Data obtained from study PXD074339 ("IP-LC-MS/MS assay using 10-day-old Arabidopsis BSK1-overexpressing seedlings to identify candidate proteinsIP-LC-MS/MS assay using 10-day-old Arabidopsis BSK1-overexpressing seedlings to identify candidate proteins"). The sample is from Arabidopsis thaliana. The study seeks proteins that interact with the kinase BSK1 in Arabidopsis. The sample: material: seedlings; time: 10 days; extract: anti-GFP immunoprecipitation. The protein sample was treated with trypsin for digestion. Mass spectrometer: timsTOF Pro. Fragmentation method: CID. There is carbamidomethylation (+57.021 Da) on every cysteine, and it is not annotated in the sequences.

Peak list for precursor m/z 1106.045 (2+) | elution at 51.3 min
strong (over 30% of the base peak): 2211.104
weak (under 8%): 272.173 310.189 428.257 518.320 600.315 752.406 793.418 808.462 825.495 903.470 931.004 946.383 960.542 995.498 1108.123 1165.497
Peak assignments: y2 +PR 272.173
Candidate peptides:
1. TSYEDEEFVKVLDEGVVPR (0.60)